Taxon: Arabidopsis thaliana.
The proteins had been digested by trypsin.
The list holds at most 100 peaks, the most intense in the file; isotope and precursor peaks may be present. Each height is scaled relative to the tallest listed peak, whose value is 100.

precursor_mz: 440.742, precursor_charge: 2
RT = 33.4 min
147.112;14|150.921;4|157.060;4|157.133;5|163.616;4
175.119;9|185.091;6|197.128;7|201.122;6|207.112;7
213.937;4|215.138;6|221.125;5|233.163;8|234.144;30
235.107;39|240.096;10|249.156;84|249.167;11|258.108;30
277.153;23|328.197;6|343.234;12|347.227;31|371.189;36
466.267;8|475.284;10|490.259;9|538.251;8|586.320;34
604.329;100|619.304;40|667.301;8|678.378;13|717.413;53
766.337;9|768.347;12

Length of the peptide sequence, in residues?
It has 7 residues.

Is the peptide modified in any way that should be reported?
No, none.

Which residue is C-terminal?
Lysine [K].

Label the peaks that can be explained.
y1 = 147.112, int(IS) = 201.122, y2 = 234.144, int(EQ-H2O) = 240.096, a2 = 249.156, int(EQ) = 258.108, b2 = 277.153, y3 = 347.227, int(LEQ) = 371.189, y4 = 475.284, y5-H2O = 586.320, y5 = 604.329, y6 = 717.413

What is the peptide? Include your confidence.
YLEQISK (0.99)

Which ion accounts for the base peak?
m/z 604.329 is identified as y5, representing the last 5 residues (EQISK), charge 1+.

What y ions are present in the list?
y1, y2, y3, y4, y5 and y6.